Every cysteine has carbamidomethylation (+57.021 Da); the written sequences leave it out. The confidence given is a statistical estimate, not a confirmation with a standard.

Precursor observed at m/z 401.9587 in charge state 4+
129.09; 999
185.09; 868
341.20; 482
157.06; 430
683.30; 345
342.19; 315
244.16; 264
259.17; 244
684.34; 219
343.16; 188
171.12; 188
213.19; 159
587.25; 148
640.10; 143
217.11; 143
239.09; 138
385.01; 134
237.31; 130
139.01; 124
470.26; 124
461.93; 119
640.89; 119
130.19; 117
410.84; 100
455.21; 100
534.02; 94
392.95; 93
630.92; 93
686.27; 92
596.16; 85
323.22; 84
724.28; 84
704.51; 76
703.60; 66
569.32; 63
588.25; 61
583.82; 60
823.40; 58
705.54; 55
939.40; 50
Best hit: VVKEDDVHPMNPPK (high, 99%)
PTMs: none
Formula: C70H113N19O22S
Calculated monoisotopic mass: 1603.8028 Da
Intensity explained: 42%
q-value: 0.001
Neutral mass: 1603.806 Da
Fragment ions:
129.09	y1-H2O
171.12	a2 or y3^2
244.16	y2
323.22	y3-H2O
341.20	y3
410.84	y7^2
455.21	y4
461.93	b8^2
569.32	y5-NH3
630.92	y11-H2O^2
640.10	y11^2
683.30	y6
686.27	b6
703.60	y12^2

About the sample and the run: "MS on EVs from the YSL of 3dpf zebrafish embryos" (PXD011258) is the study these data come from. Material from Danio rerio was analysed. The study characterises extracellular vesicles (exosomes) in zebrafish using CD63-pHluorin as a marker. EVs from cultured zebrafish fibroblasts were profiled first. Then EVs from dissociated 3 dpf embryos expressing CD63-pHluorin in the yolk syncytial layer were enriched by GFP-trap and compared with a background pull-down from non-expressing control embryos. Conditions of this sample: material: extracellular vesicles. The digestion used trypsin. MS/MS on LTQ Orbitrap, fragmentation by HCD. The fragment scans are low resolution (about ±0.5 m/z).